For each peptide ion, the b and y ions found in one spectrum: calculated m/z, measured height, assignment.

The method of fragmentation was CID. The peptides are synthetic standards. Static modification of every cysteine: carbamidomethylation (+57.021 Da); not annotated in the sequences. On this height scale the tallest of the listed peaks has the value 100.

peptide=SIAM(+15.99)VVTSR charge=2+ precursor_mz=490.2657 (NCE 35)
175.119 3.0 y(1)
201.123 21.0 b(2)
262.151 13.0 y(2)
272.160 9.0 b(3)
354.689 4.0 y(6)(2+)
363.199 50.0 y(3)
390.208 100.0 y(7)(2+)
419.196 15.0 b(4)
446.750 3.0 y(8)(2+)
462.267 47.0 y(4)
518.264 20.0 b(5)
561.336 36.0 y(5)
617.333 20.0 b(6)
708.371 21.0 y(6)
718.380 6.0 b(7)
779.408 75.0 y(7)
805.412 2.0 b(8)

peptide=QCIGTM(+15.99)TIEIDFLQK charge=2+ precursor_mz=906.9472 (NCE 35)
289.096 3.4 b(2)
388.255 6.9 y(3)
402.181 6.9 b(3)
535.324 34.5 y(4)
553.808 10.3 y(9)(2+)
650.351 65.5 y(5)
677.850 3.4 y(11)(2+)
706.361 6.9 y(12)(2+)
707.285 6.9 b(6)
762.903 20.7 y(13)(2+)
763.435 51.7 y(6)
842.918 20.7 y(14)(2+)
892.477 100.0 y(7)
921.417 3.4 b(8)
1005.562 27.6 y(8)
1050.459 6.9 b(9)
1106.609 44.8 y(9)
1163.543 10.3 b(10)
1253.645 24.1 y(10)
1278.570 10.3 b(11)
1354.692 10.3 y(11)
1411.714 41.4 y(12)
1425.639 3.4 b(12)
1524.798 17.2 y(13)

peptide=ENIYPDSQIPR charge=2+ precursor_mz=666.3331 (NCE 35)
244.093 4.0 b(2)
272.172 8.0 y(2)
357.177 12.0 b(3)
358.190 2.0 y(6)(2+)
385.256 3.0 y(3)
406.717 4.0 y(7)(2+)
488.248 10.0 y(8)(2+)
513.314 1.0 y(4)
520.240 13.0 b(4)
544.790 1.0 y(9)(2+)
600.346 4.0 y(5)
601.812 1.0 y(10)(2+)
715.373 2.0 y(6)
812.426 100.0 y(7)
975.489 24.0 y(8)
1060.495 5.0 b(9)
1088.573 4.0 y(9)

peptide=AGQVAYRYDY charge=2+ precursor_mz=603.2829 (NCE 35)
182.081 6.0 y(1)
257.124 24.0 b(3)
297.108 13.0 y(2)
356.193 28.0 b(4)
373.701 2.0 b(7)(2+)
425.690 1.0 y(6)(2+)
427.230 33.0 b(5)
455.233 2.0 b(8)(2+)
460.171 13.0 y(3)
512.746 68.0 b(9)(2+)
539.254 13.0 y(8)(2+)
567.764 6.0 y(9)(2+)
590.293 14.0 b(6)
616.273 37.0 y(4)
746.394 33.0 b(7)
779.336 98.0 y(5)
850.373 100.0 y(6)
909.458 30.0 b(8)
949.441 36.0 y(7)
1024.485 33.0 b(9)

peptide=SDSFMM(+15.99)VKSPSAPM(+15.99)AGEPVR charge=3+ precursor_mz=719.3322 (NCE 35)
290.098 2.0 b(3)
371.240 14.0 y(3)
388.192 2.0 y(7)(2+)
436.718 100.0 y(8)(2+)
437.167 58.0 b(4)
471.707 5.0 b(8)(2+)
472.237 15.0 y(9)(2+)
500.283 6.0 y(4)
515.223 3.0 b(9)(2+)
557.304 22.0 y(5)
563.749 2.0 b(10)(2+)
564.279 19.0 y(11)(2+)
568.207 5.0 b(5)
607.795 18.0 y(12)(2+)
628.341 30.0 y(6)
642.784 22.0 b(12)(2+)
671.843 20.0 y(13)(2+)
691.310 15.0 b(13)(2+)
764.828 10.0 b(14)(2+)
775.377 9.0 y(7)
794.895 25.0 y(15)(2+)
800.346 10.0 b(15)(2+)
814.311 11.0 b(7)
828.857 5.0 b(16)(2+)
860.415 20.0 y(16)(2+)
872.429 46.0 y(8)
893.378 18.0 b(17)(2+)
933.949 4.0 y(17)(2+)
941.905 4.0 b(18)(2+)
942.406 9.0 b(8)
943.467 5.0 y(9)
977.465 12.0 y(18)(2+)
991.439 4.0 b(19)(2+)
1029.438 10.0 b(9)
1030.499 8.0 y(10)
1034.979 2.0 y(19)(2+)
1126.491 1.0 b(10)
1127.551 4.0 y(11)
1213.523 6.0 b(11)
1214.583 3.0 y(12)
1284.560 51.0 b(12)

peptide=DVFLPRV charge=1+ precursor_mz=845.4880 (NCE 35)
362.171 4.0 b(3)
371.240 5.0 y(3)
475.255 1.0 b(4)
484.324 2.0 y(4)
631.393 17.0 y(5)
728.409 8.0 b(6)
730.461 100.0 y(6)

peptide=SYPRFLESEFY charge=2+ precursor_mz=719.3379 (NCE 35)
251.103 4.0 b(2)
329.150 32.0 y(2)
458.192 2.0 y(3)
490.745 1.0 b(8)(2+)
504.257 18.0 b(4)
545.224 12.0 y(4)
555.267 19.0 b(9)(2+)
594.290 57.0 y(9)(2+)
628.801 100.0 b(10)(2+)
651.325 4.0 b(5)
674.267 10.0 y(5)
675.822 6.0 y(10)(2+)
764.409 19.0 b(6)
787.351 2.0 y(6)
893.452 32.0 b(7)
934.419 3.0 y(7)
980.484 7.0 b(8)
1090.520 1.0 y(8)
1109.526 43.0 b(9)
1187.573 21.0 y(9)
1256.595 10.0 b(10)

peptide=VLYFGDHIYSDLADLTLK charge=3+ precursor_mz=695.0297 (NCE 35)
213.160 4.0 b(2)
376.223 2.0 b(3)
474.329 1.0 y(4)
554.777 2.0 b(9)(2+)
569.803 1.0 y(10)(2+)
589.356 20.0 y(5)
655.806 8.0 b(11)(2+)
660.393 12.0 y(6)
712.348 4.0 b(12)(2+)
747.867 3.0 b(13)(2+)
773.477 2.0 y(7)
780.899 9.0 y(14)(2+)
805.380 2.0 b(14)(2+)
854.433 18.0 y(15)(2+)
888.504 2.0 y(8)
912.446 1.0 b(16)(2+)
935.965 100.0 y(16)(2+)
945.483 2.0 b(8)
975.536 4.0 y(9)
992.507 6.0 y(17)(2+)
1108.546 1.0 b(9)
1138.599 1.0 y(10)
1310.605 1.0 b(11)

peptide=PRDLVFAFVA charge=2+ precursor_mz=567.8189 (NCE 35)
189.123 4.0 y(2)
336.192 2.0 y(3)
400.227 7.0 b(7)(2+)
407.229 1.0 y(4)
473.761 90.0 b(8)(2+)
482.272 2.0 b(4)
523.295 100.0 b(9)(2+)
554.297 5.0 y(5)
581.341 8.0 b(5)
728.409 7.0 b(6)
799.446 20.0 b(7)
946.515 48.0 b(8)

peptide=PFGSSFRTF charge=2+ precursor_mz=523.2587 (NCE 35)
166.086 16.0 y(1)
245.128 31.0 b(2)
267.134 5.0 y(2)
302.150 7.0 b(3)
329.171 1.0 y(5)(2+)
389.182 7.0 b(4)
390.195 6.0 b(7)(2+)
423.235 9.0 y(3)
440.719 34.0 b(8)(2+)
474.732 10.0 y(8)(2+)
476.214 2.0 b(5)
570.303 12.0 y(4)
623.282 2.0 b(6)
657.336 17.0 y(5)
744.367 12.0 y(6)
779.383 3.0 b(7)
801.389 100.0 y(7)
880.431 19.0 b(8)
948.457 27.0 y(8)

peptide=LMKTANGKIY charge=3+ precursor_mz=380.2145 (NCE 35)
182.081 21.0 y(1)
245.132 5.0 b(2)
295.165 2.0 y(2)
297.666 1.0 y(5)(2+)
358.692 4.0 b(7)(2+)
422.739 3.0 b(8)(2+)
423.260 1.0 y(3)
447.756 81.0 y(8)(2+)
479.281 34.0 b(9)(2+)
480.282 6.0 y(4)
513.276 100.0 y(9)(2+)
545.312 1.0 b(5)
594.325 2.0 y(5)
766.409 2.0 y(7)